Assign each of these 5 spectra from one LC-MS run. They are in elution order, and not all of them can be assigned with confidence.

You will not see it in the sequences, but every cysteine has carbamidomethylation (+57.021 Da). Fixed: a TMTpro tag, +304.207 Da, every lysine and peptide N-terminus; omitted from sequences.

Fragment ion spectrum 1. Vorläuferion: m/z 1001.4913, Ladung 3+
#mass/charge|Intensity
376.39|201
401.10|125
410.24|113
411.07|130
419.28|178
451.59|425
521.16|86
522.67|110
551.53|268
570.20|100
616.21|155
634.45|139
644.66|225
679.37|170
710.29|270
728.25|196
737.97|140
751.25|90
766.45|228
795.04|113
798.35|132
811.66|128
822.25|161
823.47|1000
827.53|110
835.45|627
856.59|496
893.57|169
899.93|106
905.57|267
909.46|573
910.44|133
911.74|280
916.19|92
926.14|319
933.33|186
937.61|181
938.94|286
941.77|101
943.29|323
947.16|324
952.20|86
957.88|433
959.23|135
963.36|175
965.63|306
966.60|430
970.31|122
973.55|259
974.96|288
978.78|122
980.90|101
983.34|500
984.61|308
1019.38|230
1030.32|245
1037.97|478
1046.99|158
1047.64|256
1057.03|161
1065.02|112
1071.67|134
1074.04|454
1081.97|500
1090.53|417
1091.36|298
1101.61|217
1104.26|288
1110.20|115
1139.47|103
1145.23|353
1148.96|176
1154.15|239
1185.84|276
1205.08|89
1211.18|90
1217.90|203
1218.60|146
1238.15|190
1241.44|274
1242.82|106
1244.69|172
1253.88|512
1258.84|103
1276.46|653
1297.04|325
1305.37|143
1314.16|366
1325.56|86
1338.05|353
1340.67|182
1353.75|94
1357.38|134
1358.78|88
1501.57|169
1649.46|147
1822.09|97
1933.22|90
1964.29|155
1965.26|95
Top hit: APNTPASGANGDGSM(+15.99)SQTQSGST(+27.99)VK
How sure: tentative
Next best: APNTPASGANGDGSM(+15.99)SQTQSGS(+27.99)TVK (speculative)
Same sequence; the site is what is uncertain.
Protein's organism: Achromobacter lyticus
Assignments under the best match: {"b1": 376.39, "y1": 451.59, "y9²⁺": 634.45, "y3 or b12²⁺": 679.37, "y4": 766.45, "y12²⁺": 795.04, "y5": 823.47, "b6": 856.59, "y6-NH3": 893.57, "y15²⁺": 909.46, "y16²⁺": 966.60, "b18²⁺": 983.34, "b19-H2O²⁺": 1037.97, "b19²⁺": 1046.99, "b9": 1071.67, "y19²⁺": 1074.04, "b20²⁺": 1090.53, "y8": 1139.47, "b10": 1185.84, "b11": 1242.82, "b24²⁺": 1276.46, "y24²⁺": 1314.16, "b14 or y11": 1501.57}

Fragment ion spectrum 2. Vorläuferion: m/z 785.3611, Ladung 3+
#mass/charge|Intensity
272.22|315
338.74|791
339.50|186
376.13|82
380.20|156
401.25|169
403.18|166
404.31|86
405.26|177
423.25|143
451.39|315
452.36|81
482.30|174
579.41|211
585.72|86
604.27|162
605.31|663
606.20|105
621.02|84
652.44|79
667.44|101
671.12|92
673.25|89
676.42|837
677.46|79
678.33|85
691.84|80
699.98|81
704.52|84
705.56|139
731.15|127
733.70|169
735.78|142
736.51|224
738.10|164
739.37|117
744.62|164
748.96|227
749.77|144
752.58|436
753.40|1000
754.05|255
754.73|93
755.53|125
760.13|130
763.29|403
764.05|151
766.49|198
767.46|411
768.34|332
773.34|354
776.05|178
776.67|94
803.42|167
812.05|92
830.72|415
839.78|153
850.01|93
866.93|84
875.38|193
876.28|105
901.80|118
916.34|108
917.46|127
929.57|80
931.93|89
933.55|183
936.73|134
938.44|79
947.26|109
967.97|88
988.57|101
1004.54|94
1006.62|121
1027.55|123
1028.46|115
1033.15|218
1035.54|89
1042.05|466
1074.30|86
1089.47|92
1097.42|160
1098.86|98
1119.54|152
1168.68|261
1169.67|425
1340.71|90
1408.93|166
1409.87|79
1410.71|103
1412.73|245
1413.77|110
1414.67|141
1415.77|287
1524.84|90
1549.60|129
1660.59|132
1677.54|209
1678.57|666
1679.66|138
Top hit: GDQPGASGDN(+0.98)DDDEPPPLPR
How sure: good
Modifications: deamidation on N10 | Intensity explained: 32% | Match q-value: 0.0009 | Protein's organism: Mus musculus
Assignments: {"y2": 272.22, "y6²⁺": 338.74, "y4": 482.30, "y5": 579.41, "b3": 605.31, "b3 M+1": 606.20, "y6": 676.42, "y6 M+1": 677.46, "y14²⁺": 763.29, "b13-H2O²⁺": 766.49, "b14²⁺": 839.78, "y17²⁺": 875.38, "b7": 917.46, "b18-H2O²⁺": 1033.15, "y9": 1035.54, "b18²⁺": 1042.05, "b9": 1089.47, "b13": 1549.60, "b14": 1678.57, "b14 M+1": 1679.66}

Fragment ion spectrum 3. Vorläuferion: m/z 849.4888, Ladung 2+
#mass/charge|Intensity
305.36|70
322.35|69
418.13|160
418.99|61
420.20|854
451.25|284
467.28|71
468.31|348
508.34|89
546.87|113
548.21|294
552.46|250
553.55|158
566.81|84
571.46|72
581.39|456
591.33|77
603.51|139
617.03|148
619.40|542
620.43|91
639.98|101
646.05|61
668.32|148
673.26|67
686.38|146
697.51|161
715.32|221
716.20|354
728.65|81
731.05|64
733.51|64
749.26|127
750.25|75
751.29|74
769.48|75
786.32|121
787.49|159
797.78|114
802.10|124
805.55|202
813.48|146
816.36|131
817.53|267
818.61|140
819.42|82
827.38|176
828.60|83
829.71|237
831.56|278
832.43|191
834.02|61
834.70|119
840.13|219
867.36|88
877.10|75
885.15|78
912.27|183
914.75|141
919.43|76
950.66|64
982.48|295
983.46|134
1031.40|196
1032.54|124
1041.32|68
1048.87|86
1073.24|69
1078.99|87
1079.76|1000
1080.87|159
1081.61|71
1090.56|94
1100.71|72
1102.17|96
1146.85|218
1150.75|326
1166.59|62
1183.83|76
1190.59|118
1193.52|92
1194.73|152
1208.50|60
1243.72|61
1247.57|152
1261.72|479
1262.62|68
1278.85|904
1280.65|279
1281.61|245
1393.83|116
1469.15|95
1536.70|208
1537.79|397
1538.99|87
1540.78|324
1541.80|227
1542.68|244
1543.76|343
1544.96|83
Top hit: N(+0.98)QAPPGLYTK
How sure: good
Next best: NQ(+0.98)APPGLYTK (speculative)
Same sequence; the site is what is uncertain.
Modifications: deamidation on N1 | Intensity explained: 34% | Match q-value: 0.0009 | Protein's organism: Mus musculus
Assignments under the best match: {"b1": 420.20, "y1": 451.25, "b2": 548.21, "y2": 552.46, "a3": 591.33, "b3": 619.40, "b3 M+1": 620.43, "y9²⁺": 639.98, "y3": 715.32, "b4": 716.20, "b5": 813.48, "y6": 982.48, "y7": 1079.76, "y7 M+1": 1080.87, "y8": 1150.75, "b9": 1247.57, "y9": 1278.85}

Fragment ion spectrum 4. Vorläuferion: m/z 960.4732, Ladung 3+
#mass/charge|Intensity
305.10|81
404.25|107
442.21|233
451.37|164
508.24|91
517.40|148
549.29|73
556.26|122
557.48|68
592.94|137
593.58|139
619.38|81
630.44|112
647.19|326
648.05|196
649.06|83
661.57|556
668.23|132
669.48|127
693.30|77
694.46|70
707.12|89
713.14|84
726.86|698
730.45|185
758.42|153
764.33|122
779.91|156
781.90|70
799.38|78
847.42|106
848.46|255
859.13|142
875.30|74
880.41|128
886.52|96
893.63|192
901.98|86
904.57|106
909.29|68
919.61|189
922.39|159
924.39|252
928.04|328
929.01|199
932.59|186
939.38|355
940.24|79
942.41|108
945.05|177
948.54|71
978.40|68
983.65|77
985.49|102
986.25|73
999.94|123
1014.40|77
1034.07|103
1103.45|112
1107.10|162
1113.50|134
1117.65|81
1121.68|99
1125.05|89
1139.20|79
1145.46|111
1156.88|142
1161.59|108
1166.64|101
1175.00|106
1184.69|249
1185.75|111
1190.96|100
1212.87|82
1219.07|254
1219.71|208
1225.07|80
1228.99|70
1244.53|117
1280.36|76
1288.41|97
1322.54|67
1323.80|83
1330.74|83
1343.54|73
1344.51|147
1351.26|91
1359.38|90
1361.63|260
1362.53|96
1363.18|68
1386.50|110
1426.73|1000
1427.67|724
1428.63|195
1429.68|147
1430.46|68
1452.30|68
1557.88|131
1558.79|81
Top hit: HPEMADQAHMPYTNAVIHEVQR picked at isotope +1
How sure: firm
Modifications: only the fixed ones | Intensity explained: 33% | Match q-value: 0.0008
Assignments: {"b1": 442.21, "b8²⁺": 592.94, "b9²⁺": 661.57, "y5 or b3": 668.23, "b10²⁺": 726.86, "b4": 799.38, "y7": 880.41, "b6": 985.49, "b15²⁺": 999.94, "b7": 1113.50, "y10": 1166.64, "b8": 1184.69, "b8 M+1": 1185.75, "y21²⁺": 1219.07, "b21-H2O²⁺": 1343.54, "y12": 1426.73, "y12 M+1": 1427.67, "y13": 1557.88, "y13 M+1": 1558.79}

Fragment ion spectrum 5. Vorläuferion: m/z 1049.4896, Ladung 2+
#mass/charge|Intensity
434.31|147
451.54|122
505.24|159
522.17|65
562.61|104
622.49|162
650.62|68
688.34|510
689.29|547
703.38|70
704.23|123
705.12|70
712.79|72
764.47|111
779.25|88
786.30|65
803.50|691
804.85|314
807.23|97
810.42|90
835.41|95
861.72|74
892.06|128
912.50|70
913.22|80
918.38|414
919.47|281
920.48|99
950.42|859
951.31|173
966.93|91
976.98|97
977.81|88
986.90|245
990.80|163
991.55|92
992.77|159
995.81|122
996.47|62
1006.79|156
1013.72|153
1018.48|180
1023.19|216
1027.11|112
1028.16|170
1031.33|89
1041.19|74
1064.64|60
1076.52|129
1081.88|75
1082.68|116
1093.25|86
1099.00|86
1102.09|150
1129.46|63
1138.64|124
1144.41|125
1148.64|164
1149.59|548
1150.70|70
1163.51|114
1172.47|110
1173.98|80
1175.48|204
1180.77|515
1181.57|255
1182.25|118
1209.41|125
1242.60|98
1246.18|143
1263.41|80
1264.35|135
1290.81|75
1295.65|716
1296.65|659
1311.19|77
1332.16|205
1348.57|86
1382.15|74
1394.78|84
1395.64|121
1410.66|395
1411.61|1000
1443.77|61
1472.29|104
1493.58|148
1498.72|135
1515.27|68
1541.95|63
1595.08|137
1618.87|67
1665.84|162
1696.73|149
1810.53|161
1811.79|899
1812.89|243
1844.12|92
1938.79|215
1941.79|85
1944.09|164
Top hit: EAAQMDMVN(+0.98)DGVEDLR
How sure: firm
Modifications: deamidation on N9 | Intensity explained: 36% | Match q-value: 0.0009 | Protein's organism: Mus musculus
Assignments: {"b1": 434.31, "b2": 505.24, "y6": 688.34, "b4": 704.23, "b4 M+1": 705.12, "y7-NH3": 786.30, "y7": 803.50, "b5": 835.41, "y8": 918.38, "y8 M+1": 919.47, "b6": 950.42, "b6 M+1": 951.31, "b7-NH3": 1064.64, "y10": 1148.64, "b8-NH3": 1163.51, "b8": 1180.77, "b8 M+1": 1181.57, "y11": 1263.41, "b9": 1295.65, "b9 M+1": 1296.65, "y12": 1394.78, "b10": 1410.66}

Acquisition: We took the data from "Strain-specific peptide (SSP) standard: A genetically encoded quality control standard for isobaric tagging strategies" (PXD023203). Taxonomy: Mus musculus. Experimental condition: material: liver; mixed channels: liver from 8 mouse strains (129S1/SvImJ, A/J, C57BL/6J, CAST/EiJ, NOD/ShiLtJ, NZO/HlLtJ, PWK/PhJ, WSB/EiJ). Digestion protease: trypsin. Data were collected with CID fragmentation on Orbitrap Eclipse. Fragment tolerance: 0.5 m/z.